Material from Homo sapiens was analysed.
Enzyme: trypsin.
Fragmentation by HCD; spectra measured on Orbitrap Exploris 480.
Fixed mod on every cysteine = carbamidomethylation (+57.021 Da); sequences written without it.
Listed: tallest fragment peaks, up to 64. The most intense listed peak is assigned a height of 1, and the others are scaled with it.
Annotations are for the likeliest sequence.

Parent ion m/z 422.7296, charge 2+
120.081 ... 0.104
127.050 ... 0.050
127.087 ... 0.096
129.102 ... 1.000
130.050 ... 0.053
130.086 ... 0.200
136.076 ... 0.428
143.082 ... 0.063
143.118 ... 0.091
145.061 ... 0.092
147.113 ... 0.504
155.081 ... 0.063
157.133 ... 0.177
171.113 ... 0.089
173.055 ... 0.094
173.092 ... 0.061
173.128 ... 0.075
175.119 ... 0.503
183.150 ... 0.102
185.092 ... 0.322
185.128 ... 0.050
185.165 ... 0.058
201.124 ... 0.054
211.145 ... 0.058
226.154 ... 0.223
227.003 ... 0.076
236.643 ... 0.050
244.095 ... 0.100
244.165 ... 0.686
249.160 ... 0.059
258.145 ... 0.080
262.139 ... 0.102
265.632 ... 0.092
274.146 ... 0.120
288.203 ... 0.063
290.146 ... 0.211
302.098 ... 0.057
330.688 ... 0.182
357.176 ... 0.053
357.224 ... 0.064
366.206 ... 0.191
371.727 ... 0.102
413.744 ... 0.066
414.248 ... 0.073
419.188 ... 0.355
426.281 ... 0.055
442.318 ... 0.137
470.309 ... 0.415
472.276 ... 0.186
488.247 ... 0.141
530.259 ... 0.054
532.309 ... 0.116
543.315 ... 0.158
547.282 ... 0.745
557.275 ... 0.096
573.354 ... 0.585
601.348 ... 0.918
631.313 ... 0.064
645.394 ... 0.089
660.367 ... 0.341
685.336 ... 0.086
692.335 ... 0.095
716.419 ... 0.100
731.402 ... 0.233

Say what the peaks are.
175.119 = y1; 290.146 = y2; 419.188 = y3; 547.282 = y4; 274.146 = y4^2; 660.367 = y5; 330.688 = y5^2; 731.402 = y6; 366.206 = y6^2; 185.092 = b2; 530.259 = y4-NH3; 265.632 = y4-NH3^2

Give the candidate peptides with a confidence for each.
1. [+42.0106]-AALKEDR | 0.99